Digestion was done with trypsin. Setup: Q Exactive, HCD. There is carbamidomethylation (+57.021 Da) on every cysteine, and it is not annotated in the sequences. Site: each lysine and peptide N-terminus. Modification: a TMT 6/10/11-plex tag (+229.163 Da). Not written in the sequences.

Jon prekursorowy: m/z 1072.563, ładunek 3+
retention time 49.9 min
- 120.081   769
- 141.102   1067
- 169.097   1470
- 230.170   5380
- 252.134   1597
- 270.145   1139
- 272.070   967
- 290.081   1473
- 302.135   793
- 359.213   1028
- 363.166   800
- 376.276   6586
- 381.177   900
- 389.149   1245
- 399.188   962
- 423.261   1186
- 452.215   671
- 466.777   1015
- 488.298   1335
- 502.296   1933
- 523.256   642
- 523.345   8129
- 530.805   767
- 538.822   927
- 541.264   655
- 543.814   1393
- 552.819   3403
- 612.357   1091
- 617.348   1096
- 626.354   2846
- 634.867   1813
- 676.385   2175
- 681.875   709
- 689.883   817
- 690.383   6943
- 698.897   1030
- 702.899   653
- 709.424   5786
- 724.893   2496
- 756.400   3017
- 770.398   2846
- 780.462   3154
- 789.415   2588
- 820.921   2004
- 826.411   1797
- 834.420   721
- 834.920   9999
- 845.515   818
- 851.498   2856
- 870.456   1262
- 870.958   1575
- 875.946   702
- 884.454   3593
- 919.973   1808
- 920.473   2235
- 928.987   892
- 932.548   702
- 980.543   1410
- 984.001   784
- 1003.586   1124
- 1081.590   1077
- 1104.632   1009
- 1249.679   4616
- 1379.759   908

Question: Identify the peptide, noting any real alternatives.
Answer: EKESATFQCEVAQPATEAAWFK - 99%

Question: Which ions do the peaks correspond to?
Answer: 120.081: immonium F, 141.102: int. PA-CO, 169.097: int. PA, 230.170: tag ion, 252.134: int. PAT-H2O, 270.145: int. PAT, 272.070: int. CE-H2O, 290.081: int. CE, 302.135: int. ATE, 359.213: b1, 376.276: y1, 389.149: int. CEV, 399.188: int. PATE, 423.261: b3^2, 466.777: b4^2, 502.296: b5^2, 523.345: y2, 541.264: int. PATEAA, 543.814: b6-H2O^2, 552.819: b6^2, 617.348: b7-H2O^2, 626.354: b7^2, 681.875: b8-NH3^2, 690.383: b8^2, 709.424: y3, 724.893: y11^2, 770.398: b9^2, 780.462: y4, 826.411: b10-NH3^2, 834.920: b10^2, 845.515: b3, 851.498: y5, 875.946: b11-NH3^2, 884.454: b11^2, 919.973: b12^2, 920.473: b12^2+i, 932.548: b4, 980.543: y6, 984.001: b13^2, 1003.586: b5, 1081.590: y7, 1104.632: b6, 1249.679: y9, 1379.759: b8

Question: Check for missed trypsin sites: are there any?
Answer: Cleavage was missed after K2, for a total of 1.

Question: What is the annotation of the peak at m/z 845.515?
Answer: m/z 845.515: b3, the first 3 residues (EKE), charge 1+.

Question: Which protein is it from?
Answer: Obscurin (Obscn, A2AAJ9), residues 344 to 365.